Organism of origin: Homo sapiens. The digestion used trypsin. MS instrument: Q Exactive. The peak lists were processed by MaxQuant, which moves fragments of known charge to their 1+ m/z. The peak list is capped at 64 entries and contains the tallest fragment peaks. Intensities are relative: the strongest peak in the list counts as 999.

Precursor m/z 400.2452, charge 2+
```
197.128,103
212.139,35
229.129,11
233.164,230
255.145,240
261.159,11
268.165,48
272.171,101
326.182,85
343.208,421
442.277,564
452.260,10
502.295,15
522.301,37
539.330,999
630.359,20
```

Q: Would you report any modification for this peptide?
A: No reportable modification.

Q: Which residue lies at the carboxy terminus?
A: R, that is, arginine.

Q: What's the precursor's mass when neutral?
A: The m/z less the proton mass (1.00728), all multiplied by 2, is 798.476 Da.

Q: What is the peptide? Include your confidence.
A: LFPVAPR (prob. 99%)

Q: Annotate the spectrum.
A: 197.128: int(PV) | 233.164: a(2) | 255.145: y(2)-NH3 | 261.159: b(2) | 268.165: int(PVA) | 272.171: y(2) | 326.182: y(3)-NH3 | 343.208: y(3) | 442.277: y(4) | 522.301: y(5)-NH3 | 539.330: y(5)

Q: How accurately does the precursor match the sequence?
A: With a calculated m/z of 400.2449, the error comes to +0.8 ppm.

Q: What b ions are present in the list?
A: b2.